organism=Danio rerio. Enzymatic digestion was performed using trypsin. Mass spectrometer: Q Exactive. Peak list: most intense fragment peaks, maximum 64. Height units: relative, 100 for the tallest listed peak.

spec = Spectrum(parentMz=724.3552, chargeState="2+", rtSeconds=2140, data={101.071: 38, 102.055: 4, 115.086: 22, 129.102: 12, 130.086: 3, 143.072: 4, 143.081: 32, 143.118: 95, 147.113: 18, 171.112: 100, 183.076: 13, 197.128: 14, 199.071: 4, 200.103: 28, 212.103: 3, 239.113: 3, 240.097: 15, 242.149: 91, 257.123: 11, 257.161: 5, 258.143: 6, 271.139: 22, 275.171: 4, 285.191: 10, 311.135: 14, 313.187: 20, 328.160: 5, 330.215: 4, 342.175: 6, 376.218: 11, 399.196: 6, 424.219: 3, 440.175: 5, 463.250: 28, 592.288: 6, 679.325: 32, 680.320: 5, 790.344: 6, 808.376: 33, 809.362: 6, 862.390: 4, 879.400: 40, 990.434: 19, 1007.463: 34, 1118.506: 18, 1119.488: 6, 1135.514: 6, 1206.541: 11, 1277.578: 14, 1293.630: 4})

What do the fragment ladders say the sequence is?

The precursor ion (m/z 724.3552, charge 2+) has a neutral mass of 1446.696 Da.

y ladder, read from the C-terminal end, beginning with water plus a proton (19.018):
y1 147.113: +128.095 = K
y2 275.171: +128.058 = Q
y3 376.218: +101.047 = T
y4 463.250: +87.032 = S
y5 592.288: +129.038 = E
y6 679.325: +87.037 = S
y7 808.376: +129.051 = E
y8 879.400: +71.024 = A
y9 1007.463: +128.063 = Q
y10 1135.514: +128.051 = Q
y12 1277.578: +142.064 = maybe A + A
Last y ion to MH+: 170.13 = a gap that may be A + V, or G + L/I (this step gives no order)

b ladder from the N-terminus, baseline proton = 1.007:
b2 171.112: +170.105 = a gap that may be A + V, or G + L/I (this step gives no order)
b3 242.149: +71.037 = A
b4 313.187: +71.038 = A

These steps get as far as [170.105 Da]AAQQAESESTQK, leaving the gaps open.

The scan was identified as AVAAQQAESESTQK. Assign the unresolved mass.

170.105: AV, 170.106 by calculation
Peptide mass: 1446.695 Da (calculated).

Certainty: 99%
Explained peaks: 171.112 = b(2), 143.118 = a(2), 242.149 = b(3), 879.400 = y(8), 101.071 = Imm-Q, 1007.463 = y(9), 808.376 = y(7), 679.325 = y(6), 143.081 = internal AA, 463.250 = y(4), 200.103 = internal AQ, 271.139 = internal AAQ, 115.086 = internal AA-CO, 313.187 = b(4), 990.434 = y(9)-NH3, 1118.506 = y(10)-NH3, 147.113 = y(1), 1277.578 = y(12), 129.102 = y(1)-H2O, 376.218 = y(3), 257.123 = internal QQ, 285.191 = a(4), 1135.514 = y(10), 258.143 = y(2)-NH3, 399.196 = internal AAQQ, 592.288 = y(5), 328.160 = internal AQQ, 257.161 = y(2)-H2O, 680.320 = y(13)-NH3++, 102.055 = Imm-E, 275.171 = y(2), 424.219 = b(5)-NH3, 130.086 = y(1)-NH3